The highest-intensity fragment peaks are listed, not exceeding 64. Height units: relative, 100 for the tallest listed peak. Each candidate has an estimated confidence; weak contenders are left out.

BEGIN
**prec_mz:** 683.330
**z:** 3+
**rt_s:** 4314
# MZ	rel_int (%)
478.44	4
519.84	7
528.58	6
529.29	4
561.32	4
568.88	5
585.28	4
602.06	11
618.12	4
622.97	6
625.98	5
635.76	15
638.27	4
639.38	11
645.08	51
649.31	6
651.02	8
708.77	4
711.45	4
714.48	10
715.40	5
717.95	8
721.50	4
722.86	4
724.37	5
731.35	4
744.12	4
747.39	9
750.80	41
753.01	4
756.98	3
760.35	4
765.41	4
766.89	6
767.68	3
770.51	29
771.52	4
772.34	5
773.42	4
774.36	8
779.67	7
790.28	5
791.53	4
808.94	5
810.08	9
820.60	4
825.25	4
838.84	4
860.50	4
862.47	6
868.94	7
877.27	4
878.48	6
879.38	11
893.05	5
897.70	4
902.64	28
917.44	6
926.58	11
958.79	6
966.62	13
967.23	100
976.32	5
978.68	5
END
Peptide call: PVESEHFETLQLHAGQEP, 99%
Mods: none
Chemical formula: C90H134N24O31
Monoisotopic mass: 2046.9647 Da
Cleavages seen: 7 of 17
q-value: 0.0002
From protein: Homocysteine synthase (met17, O13326)
Taxon: Schizosaccharomyces pombe
Ions assigned: b16+++ 602.06, y6 638.27, b17+++ 645.08, b13++ 774.36, b14++ 810.08, y8 879.38, b16++ 902.64, y16++ 926.58, b17++ 967.23

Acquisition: Sample from Schizosaccharomyces pombe OY26. Experimental condition: strain: oy26; material: whole cell lysate; extract: in-gel digest with AspN. Digest: Asp-N. Spectra were acquired by CID fragmentation; the instrument was LTQ Orbitrap Elite. MS2 resolution: low (0.5 m/z tolerance).